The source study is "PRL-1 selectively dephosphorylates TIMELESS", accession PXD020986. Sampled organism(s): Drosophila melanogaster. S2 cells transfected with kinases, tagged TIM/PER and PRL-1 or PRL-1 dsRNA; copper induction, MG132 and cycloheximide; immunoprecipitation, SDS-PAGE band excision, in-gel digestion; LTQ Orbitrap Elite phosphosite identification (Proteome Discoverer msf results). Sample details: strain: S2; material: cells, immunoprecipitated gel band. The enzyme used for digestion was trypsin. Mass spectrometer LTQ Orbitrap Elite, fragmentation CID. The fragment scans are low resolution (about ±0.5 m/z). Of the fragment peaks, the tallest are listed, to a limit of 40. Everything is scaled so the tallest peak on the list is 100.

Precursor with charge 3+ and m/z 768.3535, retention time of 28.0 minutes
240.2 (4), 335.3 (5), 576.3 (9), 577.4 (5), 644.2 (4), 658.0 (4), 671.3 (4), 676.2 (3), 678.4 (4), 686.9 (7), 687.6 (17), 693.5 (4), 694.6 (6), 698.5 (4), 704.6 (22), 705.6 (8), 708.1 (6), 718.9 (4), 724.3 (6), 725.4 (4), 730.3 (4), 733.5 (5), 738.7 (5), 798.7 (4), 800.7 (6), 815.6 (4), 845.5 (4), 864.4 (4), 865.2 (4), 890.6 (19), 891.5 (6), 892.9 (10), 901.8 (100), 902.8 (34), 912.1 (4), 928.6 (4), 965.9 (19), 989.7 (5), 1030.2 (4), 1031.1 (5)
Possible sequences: {"DEEKPRPSGTGC[Carbamidomethyl]VE[Carbamidomethyl]QQIC[Carbamidomethyl]R": "90%"}
Modified residues: carbamidomethylation on C12, carbamidomethylation on E14 and carbamidomethylation on C18
Theoretical neutral mass: 2302.0430 Da
Precursor error: -1.9 ppm
Matched intensity: 56%
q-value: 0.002
Species: Drosophila melanogaster
Order not fixed by the main ion series: D1-E2, P5-C12, C18-R19
Peak annotations:
335.3	y2
576.3	y4
658.0	b12(2+)
704.6	y5
705.6	y5 iso1
800.7	b14(2+)
890.6	y6
891.5	y6 iso1
901.8	y15(2+)
928.6	b16(2+)
965.9	y16(2+)
989.7	y7
1030.2	y17(2+)